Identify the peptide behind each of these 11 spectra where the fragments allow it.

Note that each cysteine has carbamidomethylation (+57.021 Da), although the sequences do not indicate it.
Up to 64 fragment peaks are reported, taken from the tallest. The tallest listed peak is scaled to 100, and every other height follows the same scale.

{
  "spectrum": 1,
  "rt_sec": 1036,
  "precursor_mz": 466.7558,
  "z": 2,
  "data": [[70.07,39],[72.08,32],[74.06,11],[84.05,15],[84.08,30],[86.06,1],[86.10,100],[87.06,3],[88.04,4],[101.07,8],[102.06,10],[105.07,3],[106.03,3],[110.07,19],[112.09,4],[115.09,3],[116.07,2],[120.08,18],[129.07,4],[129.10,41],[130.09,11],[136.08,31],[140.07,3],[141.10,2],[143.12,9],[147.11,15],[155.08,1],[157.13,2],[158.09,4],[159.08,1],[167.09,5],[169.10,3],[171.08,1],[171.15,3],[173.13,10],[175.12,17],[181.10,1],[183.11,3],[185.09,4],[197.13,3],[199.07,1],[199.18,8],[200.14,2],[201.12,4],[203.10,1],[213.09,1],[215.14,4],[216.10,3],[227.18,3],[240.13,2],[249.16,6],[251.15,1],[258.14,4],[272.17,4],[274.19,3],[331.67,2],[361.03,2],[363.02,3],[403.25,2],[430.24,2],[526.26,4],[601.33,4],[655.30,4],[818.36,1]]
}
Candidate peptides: not identified

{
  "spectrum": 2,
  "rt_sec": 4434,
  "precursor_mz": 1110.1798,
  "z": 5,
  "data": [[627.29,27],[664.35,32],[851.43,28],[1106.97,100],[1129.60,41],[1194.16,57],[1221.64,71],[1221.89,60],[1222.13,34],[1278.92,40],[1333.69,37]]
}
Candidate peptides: unidentified

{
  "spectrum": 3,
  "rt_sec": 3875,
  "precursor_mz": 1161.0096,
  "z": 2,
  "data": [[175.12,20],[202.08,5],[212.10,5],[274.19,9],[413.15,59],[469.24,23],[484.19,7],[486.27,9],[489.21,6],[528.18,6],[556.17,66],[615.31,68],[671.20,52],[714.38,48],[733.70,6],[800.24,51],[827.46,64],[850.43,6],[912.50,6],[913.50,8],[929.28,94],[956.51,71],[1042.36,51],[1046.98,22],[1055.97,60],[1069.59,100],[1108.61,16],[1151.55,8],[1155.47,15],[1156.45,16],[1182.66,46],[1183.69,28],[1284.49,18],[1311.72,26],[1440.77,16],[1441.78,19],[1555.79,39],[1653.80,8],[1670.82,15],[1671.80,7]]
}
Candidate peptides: unknown

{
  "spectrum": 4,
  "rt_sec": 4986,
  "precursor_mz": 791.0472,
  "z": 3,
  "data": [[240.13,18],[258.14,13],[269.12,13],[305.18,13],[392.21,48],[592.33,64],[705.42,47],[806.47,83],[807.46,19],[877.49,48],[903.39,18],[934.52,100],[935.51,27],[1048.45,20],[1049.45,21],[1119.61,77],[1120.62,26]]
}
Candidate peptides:
1) QDVLCLCFSPSEETLVASTSK (about even)
Identified fragments: y6 (592.33), y7 (705.42), y8 (806.47), y9 (935.51), internal-VAS-H2O (240.13), internal-VAS (258.14)

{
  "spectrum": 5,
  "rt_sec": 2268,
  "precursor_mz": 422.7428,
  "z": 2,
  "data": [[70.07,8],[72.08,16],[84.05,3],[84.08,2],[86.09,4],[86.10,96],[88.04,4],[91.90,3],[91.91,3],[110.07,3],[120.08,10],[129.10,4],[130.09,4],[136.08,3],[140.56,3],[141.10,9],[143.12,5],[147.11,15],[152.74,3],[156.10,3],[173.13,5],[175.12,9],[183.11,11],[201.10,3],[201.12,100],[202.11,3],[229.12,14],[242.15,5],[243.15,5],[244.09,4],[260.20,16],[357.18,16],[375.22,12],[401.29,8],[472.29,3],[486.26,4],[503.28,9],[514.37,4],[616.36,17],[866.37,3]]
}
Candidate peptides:
1) DLLQDLK (highly likely)
Monoisotopic mass: 843.4702 Da
Identified fragments: y1 (147.11), y2 (260.20), y3 (375.22), y4 (503.28), y5 (616.36), b2 (229.12), y1-H2O (129.10), y1-NH3 (130.09), y4-NH3 (486.26), a1 (88.04), a2 (201.12), internal-LQ (242.15), internal-QD (244.09), internal-LQD (357.18), imm. Q-NH3 (84.05), imm. K-NH3 (84.08), imm. L/I (86.10)

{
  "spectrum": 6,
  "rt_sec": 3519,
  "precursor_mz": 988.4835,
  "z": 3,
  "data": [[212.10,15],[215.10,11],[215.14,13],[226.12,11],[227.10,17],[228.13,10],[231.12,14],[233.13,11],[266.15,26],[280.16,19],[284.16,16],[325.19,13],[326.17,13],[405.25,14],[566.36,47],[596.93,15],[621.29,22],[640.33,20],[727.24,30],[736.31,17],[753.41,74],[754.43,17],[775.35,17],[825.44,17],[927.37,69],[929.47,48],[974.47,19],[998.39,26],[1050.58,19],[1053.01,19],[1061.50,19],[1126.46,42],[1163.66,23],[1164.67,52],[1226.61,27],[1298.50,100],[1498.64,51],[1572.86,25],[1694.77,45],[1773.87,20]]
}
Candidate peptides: none found

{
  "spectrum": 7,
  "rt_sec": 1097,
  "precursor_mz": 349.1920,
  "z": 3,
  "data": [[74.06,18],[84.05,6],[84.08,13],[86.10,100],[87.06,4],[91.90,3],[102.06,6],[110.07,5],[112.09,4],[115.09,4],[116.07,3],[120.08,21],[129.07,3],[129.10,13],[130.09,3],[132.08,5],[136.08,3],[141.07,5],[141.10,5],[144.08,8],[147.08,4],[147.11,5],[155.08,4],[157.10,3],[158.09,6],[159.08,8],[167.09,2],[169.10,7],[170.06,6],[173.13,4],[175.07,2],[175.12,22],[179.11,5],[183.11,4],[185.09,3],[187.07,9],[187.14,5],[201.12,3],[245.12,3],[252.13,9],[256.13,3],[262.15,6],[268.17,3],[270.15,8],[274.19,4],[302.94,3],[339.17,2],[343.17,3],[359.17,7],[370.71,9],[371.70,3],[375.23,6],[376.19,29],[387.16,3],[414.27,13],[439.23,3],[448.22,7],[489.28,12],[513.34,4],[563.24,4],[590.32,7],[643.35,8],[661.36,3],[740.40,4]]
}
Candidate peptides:
1) LSSPATLNSR (almost certain)
Monoisotopic mass: 1044.5564 Da; Species: Sus scrofa
Identified fragments: y1 (175.12), y2 (262.15), y3 (376.19), y4 (489.28), y5 (590.32), y6 (661.36), b2 (201.12), y1-NH3 (158.09), y2-NH3 (245.12), y3-NH3 (359.17), y6-H2O (643.35), y7-H2O (740.40), y7-H2O 2+ (370.71), b2-H2O (183.11), b3-H2O (270.15), a2 (173.13), internal-PA-CO (141.10), internal-SS-CO (147.08), internal-SP-CO (157.10), internal-PA (169.10), internal-SS (175.07), internal-SP (185.09), internal-SPA (256.13), imm. T (74.06), imm. L/I (86.10), imm. N (87.06), imm. R-NH3 (112.09)

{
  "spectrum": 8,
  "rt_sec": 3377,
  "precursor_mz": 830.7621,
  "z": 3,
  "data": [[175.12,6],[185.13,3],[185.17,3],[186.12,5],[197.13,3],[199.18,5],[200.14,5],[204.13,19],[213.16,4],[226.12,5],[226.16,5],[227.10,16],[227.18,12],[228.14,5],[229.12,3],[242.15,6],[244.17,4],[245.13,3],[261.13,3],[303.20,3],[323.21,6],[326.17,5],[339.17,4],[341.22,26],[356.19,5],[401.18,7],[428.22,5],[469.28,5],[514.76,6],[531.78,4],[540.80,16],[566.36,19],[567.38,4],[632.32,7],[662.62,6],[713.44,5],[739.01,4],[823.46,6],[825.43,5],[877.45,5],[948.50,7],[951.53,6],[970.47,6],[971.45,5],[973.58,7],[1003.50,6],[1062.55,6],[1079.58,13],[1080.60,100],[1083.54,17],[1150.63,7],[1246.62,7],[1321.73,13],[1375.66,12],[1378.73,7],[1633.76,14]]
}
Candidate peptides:
1) LQDNVREDLYEAADKWVAAVGK (highly likely)
Monoisotopic mass: 2489.2551 Da; Species: Homo sapiens
Identified fragments: y2 (204.13), y3 (303.20), b2 (242.15), b7 2+ (428.22), b8 (970.47), b9 (1083.54), b10 (1246.62), b11 (1375.66), y2-H2O (186.12), b3-H2O (339.17)

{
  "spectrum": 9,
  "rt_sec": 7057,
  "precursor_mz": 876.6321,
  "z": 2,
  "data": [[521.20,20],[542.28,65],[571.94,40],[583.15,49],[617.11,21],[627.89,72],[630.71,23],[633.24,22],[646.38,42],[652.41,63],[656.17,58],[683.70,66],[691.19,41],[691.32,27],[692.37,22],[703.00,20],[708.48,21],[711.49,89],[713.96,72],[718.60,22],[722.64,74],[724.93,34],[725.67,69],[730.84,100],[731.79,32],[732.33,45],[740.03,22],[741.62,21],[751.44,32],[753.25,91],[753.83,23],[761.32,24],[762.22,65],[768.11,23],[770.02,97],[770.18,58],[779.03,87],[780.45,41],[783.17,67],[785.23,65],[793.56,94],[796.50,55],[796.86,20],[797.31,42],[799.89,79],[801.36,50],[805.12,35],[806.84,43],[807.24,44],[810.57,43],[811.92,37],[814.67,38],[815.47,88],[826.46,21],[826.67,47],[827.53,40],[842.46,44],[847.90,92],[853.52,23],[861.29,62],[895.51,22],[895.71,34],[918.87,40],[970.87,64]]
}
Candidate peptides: unidentified

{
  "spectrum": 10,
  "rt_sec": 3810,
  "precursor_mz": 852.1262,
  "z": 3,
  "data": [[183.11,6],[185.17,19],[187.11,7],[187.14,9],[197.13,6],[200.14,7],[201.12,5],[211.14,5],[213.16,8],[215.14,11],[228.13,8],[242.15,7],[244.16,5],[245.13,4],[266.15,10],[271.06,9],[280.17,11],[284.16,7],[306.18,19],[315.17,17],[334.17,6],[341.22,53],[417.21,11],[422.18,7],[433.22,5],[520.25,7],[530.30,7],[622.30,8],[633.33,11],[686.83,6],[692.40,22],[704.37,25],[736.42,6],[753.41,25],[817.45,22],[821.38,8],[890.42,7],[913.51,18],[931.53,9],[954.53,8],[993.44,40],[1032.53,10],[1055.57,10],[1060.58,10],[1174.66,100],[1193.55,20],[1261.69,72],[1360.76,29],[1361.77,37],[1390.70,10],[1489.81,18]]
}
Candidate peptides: no reliable match

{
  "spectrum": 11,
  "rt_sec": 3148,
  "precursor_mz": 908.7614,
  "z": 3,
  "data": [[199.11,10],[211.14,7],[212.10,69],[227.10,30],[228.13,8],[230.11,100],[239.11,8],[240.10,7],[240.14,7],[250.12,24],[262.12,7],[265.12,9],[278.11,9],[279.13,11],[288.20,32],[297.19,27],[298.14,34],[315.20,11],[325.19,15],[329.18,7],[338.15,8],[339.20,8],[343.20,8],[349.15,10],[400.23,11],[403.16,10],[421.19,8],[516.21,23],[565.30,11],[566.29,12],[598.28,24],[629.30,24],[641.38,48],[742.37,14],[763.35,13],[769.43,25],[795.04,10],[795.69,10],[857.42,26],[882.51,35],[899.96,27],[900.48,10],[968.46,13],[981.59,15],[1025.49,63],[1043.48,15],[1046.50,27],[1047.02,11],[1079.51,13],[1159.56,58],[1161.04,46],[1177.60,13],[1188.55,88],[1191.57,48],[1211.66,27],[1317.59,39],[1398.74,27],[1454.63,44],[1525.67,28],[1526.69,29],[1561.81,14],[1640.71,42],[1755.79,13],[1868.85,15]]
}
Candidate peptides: no reliable match

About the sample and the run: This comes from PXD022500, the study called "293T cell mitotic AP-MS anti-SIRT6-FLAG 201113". Sample: Homo sapiens. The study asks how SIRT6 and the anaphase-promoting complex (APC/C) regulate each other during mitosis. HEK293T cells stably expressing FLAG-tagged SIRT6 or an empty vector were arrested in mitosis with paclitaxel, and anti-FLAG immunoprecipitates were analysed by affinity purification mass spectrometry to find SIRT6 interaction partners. The digest was prepared with trypsin. Data were collected with HCD fragmentation on Q Exactive HF.